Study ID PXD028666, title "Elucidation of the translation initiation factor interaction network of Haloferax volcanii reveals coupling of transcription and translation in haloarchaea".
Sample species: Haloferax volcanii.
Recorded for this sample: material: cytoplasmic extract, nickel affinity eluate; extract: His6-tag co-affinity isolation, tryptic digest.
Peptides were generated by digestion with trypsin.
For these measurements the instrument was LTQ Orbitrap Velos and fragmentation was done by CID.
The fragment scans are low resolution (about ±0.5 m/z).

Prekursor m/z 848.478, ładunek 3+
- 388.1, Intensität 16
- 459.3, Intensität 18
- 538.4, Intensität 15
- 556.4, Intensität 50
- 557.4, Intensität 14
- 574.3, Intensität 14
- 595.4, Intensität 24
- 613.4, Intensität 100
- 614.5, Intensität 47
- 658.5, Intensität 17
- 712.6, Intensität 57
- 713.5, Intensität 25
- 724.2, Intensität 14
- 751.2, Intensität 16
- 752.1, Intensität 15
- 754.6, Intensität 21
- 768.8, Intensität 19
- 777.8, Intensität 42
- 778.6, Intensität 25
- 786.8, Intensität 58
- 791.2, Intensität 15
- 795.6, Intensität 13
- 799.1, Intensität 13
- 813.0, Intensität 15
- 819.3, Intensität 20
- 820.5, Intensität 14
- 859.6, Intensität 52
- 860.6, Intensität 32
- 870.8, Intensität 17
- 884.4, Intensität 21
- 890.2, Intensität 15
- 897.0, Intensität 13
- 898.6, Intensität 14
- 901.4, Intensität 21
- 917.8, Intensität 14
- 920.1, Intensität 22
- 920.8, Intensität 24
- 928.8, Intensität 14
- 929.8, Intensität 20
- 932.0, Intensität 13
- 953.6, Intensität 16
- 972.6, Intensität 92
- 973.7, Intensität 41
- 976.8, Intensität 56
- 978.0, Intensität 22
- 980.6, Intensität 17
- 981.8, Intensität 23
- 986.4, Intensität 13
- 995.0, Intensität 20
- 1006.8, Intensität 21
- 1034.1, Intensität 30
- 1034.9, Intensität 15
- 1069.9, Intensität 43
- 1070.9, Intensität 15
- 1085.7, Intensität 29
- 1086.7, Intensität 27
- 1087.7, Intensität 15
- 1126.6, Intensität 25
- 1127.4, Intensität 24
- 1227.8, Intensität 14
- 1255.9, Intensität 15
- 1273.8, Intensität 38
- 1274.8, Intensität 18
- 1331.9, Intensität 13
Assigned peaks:
  459.3 y5 or b4-H2O
  538.4 y6-H2O
  556.4 y6
  557.4 y6 13C
  574.3 b5-H2O
  595.4 y7-H2O
  613.4 y7
  614.5 y7 13C
  712.6 y8
  713.5 y8 13C
  786.8 b14++
  859.6 y9
  860.6 y9 13C
  920.1 y18++
  972.6 y10
  973.7 y10 13C
  976.8 y19++
  1034.1 y20++ or b19-H2O++
  1069.9 y21++
  1085.7 y11
  1273.8 b11
  1274.8 b11 13C
Best candidate: EYLADIGLREIGKILFVGPPGTGK
Confidence in the match: almost certain, 99%
Modified residues: none | Formula: C118H191N29O33 | Monoisotopic mass: 2542.4159 Da | Bonds covered: 10 of 23 | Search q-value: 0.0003 | Neutral mass: 2542.412 Da | Order taken from the database: E1-L3, A4-D5, G7-I11, G12-K13, P19-K24